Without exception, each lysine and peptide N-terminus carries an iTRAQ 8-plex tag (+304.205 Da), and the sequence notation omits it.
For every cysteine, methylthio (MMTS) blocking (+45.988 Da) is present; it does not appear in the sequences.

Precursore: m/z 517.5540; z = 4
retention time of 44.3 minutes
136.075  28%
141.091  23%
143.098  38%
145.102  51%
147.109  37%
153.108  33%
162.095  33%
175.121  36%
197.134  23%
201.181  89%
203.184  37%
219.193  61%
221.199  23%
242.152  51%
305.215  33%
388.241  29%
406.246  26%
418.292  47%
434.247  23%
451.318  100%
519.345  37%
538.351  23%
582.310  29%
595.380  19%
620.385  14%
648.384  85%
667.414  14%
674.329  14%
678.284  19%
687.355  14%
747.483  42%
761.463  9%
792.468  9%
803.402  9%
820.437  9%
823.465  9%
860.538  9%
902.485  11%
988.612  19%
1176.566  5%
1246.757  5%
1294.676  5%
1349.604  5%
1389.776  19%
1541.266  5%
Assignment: TIEVLQLQDQGSK
Certainty: 99%
Modifications: only the fixed ones
Calculated monoisotopic mass: 2066.1833 Da
Intensity explained: 28%
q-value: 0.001
From protein: Large ribosomal subunit protein mL48 (MRPL48, Q96GC5)
Residues: 131-143
Protein's organism: Homo sapiens
Matched peaks:
- 451.318: y1
- 648.384: b3
- 519.345: b2
- 305.215: intact tag
- 538.351: y2
- 595.380: y3
- 988.612: b6
- 620.385: a3
- 820.437: y5-H2O
- 860.538: b5

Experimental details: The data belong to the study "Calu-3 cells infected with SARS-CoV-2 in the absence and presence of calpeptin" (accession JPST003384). This sample is of Homo sapiens origin. Experimental condition: strain: Calu-3; material: cells. For digestion, trypsin was used. Acquisition instrument: TripleTOF 5600.